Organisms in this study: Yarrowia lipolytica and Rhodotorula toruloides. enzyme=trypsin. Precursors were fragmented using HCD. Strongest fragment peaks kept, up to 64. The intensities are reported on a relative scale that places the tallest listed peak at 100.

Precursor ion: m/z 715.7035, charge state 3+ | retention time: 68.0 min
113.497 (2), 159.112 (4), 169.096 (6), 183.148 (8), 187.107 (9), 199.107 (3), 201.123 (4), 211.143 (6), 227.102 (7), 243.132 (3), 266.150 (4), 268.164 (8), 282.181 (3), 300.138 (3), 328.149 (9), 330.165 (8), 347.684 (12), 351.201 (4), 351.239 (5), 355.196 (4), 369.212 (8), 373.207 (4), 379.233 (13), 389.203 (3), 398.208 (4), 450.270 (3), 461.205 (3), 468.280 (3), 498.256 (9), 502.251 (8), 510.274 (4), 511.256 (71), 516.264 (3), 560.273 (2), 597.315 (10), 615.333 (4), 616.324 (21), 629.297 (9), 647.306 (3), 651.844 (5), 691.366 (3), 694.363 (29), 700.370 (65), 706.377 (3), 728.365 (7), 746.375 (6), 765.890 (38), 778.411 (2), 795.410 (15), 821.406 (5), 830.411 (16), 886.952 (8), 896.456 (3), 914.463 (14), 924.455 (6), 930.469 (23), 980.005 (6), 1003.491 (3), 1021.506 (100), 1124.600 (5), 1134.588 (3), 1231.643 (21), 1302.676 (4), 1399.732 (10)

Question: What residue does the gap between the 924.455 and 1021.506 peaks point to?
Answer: The match is proline (P): gap 97.051, residue mass 97.053.

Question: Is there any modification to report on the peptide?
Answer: Nope.

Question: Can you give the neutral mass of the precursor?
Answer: 2144.089 Da, from (m/z − 1.00728) × 3.

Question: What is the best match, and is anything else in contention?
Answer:
#1 VSVSLEMPAPIPETPPTHSR, 0.99

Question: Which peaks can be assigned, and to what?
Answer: 159.112: a_2, 169.096: b_2-H2O, 183.148: internal PI-CO, 187.107: b_2, 199.107: internal TP, 201.123: internal SL, 211.143: internal PI, 227.102: internal PE, 243.132: internal LE, 266.150: internal PAP, 268.164: b_3-H2O, 282.181: internal API, 300.138: internal MPA, 328.149: internal PET, 330.165: internal SLE, 347.684: y_6++, 355.196: b_4-H2O, 373.207: b_4, 379.233: internal PAPI, 389.203: y_7-H2O++, 398.208: y_7++, 461.205: internal SLEM, 468.280: b_5-H2O, 502.251: y_9-H2O++, 511.256: y_9++, 597.315: y_5, 615.333: b_6, 616.324: y_11++, 651.844: y_12++, 691.366: y_13-H2O++, 694.363: y_6, 700.370: y_13++, 728.365: b_7-H2O, 746.375: b_7, 765.890: y_14++, 795.410: y_7, 821.406: y_15-H2O++, 830.411: y_15++, 886.952: y_16++, 896.456: b_9-H2O, 914.463: b_9, 924.455: y_8, 930.469: y_17++, 980.005: y_18++, 1003.491: y_9-H2O, 1021.506: y_9, 1124.600: b_11, 1134.588: y_10, 1231.643: y_11, 1302.676: y_12, 1399.732: y_13

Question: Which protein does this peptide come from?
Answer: mRNA-capping enzyme subunit beta (FGENESH: predicted gene_15.21, A0A0K3CMJ2, Rhodotorula toruloides), residues 385 to 404.